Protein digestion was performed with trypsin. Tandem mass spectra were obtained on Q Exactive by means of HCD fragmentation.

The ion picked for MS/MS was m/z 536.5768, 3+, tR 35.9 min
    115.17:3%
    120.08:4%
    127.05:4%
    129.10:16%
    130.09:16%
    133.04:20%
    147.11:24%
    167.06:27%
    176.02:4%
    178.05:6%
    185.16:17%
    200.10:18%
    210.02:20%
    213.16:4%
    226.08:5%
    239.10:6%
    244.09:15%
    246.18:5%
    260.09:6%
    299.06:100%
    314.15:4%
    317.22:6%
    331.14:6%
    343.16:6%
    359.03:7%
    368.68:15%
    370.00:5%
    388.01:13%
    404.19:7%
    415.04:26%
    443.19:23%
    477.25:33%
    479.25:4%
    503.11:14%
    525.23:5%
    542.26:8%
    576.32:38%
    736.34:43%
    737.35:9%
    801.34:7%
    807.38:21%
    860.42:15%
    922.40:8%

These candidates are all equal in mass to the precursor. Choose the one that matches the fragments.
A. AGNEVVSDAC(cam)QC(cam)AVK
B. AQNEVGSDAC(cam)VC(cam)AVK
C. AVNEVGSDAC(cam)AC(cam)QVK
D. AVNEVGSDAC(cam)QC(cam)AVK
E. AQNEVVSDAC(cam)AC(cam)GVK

Option B: AQNEVGSDAC(cam)VC(cam)AVK.

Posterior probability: 99%
Fragment matches: y1-H2O = 129.10 | y1-NH3 = 130.09 | immonium C(cam) = 133.04 | y1 = 147.11 | b2 = 200.10 | internal-NE-H2O = 226.08 | internal-NE = 244.09 | y2 = 246.18 | internal-GSD = 260.09 | b3 = 314.15 | y3 = 317.22 | internal-AC(cam)V = 331.14 | internal-NEV = 343.16 | y6^2+ = 368.68 | y7^2+ = 404.19 | b4 = 443.19 | y4 = 477.25 | b5-NH3 = 525.23 | b5 = 542.26 | y5 = 576.32 | y6 = 736.34 | b8 = 801.34 | y7 = 807.38 | y8 = 922.40